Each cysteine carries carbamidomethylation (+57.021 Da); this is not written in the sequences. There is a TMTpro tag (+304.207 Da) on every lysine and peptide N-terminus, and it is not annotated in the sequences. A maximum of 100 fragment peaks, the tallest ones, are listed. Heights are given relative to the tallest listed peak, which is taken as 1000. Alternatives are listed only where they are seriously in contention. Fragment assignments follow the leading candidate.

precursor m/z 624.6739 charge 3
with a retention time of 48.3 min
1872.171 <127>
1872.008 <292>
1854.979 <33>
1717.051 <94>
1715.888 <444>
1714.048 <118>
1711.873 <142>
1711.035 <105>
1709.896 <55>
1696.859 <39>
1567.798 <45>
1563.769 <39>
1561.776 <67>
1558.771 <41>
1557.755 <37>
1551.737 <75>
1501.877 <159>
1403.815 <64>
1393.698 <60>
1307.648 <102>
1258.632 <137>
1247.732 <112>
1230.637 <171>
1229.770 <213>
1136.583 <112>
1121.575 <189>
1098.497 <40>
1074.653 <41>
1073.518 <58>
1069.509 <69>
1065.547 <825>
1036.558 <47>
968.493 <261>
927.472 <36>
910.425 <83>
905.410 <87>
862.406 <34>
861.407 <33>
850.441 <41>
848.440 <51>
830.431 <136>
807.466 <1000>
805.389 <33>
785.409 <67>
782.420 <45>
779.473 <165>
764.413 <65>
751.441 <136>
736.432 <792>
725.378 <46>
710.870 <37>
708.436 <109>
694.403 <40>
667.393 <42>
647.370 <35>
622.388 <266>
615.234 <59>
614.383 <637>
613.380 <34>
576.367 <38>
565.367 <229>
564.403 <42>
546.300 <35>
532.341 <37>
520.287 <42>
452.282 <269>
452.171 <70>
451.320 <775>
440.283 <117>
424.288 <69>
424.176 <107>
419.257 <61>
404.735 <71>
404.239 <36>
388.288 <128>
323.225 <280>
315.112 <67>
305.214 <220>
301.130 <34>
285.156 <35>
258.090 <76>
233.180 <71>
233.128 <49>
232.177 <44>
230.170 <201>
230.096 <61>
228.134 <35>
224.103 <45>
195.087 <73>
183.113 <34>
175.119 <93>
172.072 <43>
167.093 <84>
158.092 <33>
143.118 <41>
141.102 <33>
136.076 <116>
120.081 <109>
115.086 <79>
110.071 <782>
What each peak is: y1 +K 451.32, y2 +Y 614.38, y3 +H 751.44, y4++ +G 404.74, y5 +C 968.49, y6 +P 1065.55, y7 +A 1136.58, y9 +GN 1307.65, y10++ +L 710.87, b1 +F 452.28, b2 +L 565.37, b3 +G 622.39, b4 +N 736.43, b5 +A 807.47, b8 +PCG 1121.58, b9 +H 1258.63, a1 424.29, a4 708.44, a5 779.47, a9 1230.64, p 1872.01, int. GH-CO 167.09, int. GN 172.07, int. GH 195.09, int. PC-CO 230.10, int. PC 258.09, int. LGN 285.16, int. HY 301.13, int. PCG 315.11, int. PCGH 452.17, int. PCGHY 615.23, imm H 110.07, imm F 120.08, imm Y 136.08, intact tag 305.21
Possible peptides:
- FLGNAPCGHYK (confidence 99%)
Chemical formula: C73[13C]14H132N18[15N]4O21S
Theoretical neutral mass: 1871.0009 Da
Bond coverage: 10 of 10

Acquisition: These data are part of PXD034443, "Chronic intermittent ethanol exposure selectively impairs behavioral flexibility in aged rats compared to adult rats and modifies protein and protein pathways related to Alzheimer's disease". The sample was taken from Rattus norvegicus. The sample: material: hippocampus; time: young adult (8 weeks old at start); tmt mix: ethanol gavage and water gavage rats; fraction: 17. Protein cleavage by trypsin. Analysis was carried out on Q Exactive HF.